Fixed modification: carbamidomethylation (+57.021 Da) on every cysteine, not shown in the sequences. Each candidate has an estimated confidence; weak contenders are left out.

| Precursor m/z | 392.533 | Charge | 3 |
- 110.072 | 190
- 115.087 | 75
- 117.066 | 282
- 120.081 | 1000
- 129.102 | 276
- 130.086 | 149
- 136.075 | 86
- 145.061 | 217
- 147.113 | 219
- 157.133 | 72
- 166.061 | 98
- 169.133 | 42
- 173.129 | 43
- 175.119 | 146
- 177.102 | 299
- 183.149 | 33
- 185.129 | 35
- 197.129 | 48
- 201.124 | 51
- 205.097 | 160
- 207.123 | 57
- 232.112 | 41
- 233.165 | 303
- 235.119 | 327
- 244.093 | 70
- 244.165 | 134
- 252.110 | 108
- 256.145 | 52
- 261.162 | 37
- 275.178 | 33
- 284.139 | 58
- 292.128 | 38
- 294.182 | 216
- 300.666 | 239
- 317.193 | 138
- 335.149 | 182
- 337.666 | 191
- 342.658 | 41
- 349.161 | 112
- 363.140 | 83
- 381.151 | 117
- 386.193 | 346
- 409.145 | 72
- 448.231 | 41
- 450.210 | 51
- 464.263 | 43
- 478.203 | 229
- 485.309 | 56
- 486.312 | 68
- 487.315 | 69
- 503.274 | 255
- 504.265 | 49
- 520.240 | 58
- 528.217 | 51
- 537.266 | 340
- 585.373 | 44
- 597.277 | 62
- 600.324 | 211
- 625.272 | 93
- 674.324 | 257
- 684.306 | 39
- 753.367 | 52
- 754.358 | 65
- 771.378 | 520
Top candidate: SGFIPHNEFK
Estimated confidence: 99%
Modifications: none; Monoisotopic mass: 1174.5771 Da; Explained intensity: 70%; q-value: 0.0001; Residues the ladder does not order: S1-G2
Labelled peaks: H immonium = 110.07, a2 = 117.07, F immonium = 120.08, y1-H2O = 129.10, y1-NH3 = 130.09, b2 = 145.06, y1 = 147.11, internal-GF-CO = 177.10, internal-GF = 205.10, internal-PH-CO = 207.12, internal-FI-CO = 233.17, internal-PH = 235.12, internal-NE = 244.09, internal-HN = 252.11, internal-FI = 261.16, b3 = 292.13, y2 = 294.18, y5++ = 337.67, internal-PHN = 349.16, internal-HNE-H2O = 363.14, internal-HNE = 381.15, y6++ = 386.19, internal-PHNE = 478.20, y4-NH3 = 520.24, internal-HNEF = 528.22, y4 = 537.27, internal-PHNEF = 625.27, y5 = 674.32, b7 = 753.37, y6-NH3 = 754.36, y6 = 771.38

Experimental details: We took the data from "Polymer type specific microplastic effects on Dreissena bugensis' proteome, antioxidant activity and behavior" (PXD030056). The sample was prepared from Dreissena rostriformis bugensis. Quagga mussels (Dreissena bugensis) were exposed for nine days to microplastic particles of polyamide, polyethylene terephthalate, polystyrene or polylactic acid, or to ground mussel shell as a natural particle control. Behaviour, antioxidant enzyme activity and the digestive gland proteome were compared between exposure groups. Sample details: material: digestive gland. For digestion, trypsin was used. The spectra were recorded on Q Exactive HF-X.